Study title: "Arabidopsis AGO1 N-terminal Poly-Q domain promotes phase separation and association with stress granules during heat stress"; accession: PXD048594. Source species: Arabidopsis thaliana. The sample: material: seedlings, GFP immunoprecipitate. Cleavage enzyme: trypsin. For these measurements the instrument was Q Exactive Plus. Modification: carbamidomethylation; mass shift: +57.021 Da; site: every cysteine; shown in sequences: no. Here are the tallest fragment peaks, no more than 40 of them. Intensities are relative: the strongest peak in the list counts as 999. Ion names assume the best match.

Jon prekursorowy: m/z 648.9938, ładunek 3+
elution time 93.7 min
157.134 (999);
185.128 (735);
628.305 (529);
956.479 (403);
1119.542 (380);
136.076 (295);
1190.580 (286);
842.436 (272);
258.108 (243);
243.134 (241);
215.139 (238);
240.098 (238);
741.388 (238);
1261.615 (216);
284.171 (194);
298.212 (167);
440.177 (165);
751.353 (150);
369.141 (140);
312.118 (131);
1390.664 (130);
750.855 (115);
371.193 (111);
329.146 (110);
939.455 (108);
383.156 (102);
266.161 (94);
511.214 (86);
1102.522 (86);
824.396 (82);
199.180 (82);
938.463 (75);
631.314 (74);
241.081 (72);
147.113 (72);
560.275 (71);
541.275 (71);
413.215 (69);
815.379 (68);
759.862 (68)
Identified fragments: 147.113 is y1 +K; 284.171 is y2 +H; 413.215 is y3 +E; 541.275 is y4 +Q; 628.305 is y5 +S; 741.388 is y6 +L; 842.436 is y7 +T; 956.479 is y8 +N; 1119.542 is y9 +Y; 560.275 is y9++; 1190.580 is y10 +A; 1261.615 is y11 +A; 631.314 is y11++; 1390.664 is y12 +E; 759.862 is y13++ +Q; 185.128 is b2 +AL; 298.212 is b3 +L; 266.161 is y2-H2O; 938.463 is y8-H2O; 939.455 is y8-NH3; 1102.522 is y9-NH3; 750.855 is y13-H2O++; 751.353 is y13-NH3++; 815.379 is y14-H2O++; 157.134 is a2; 215.139 is int TL; 240.098 is int EQ-H2O; 243.134 is int LE; 258.108 is int EQ; 329.146 is int QEA; 371.193 is int LEQ; 136.076 is Imm-Y
Best candidate: ALLEQEAAYNTLSQEHK
Probability: 0.99
Runners-up: n/a
Mods: none
Chemical formula: C84H133N23O30
Calculated mass: 1943.9589 Da
Cleavages seen: 15 of 16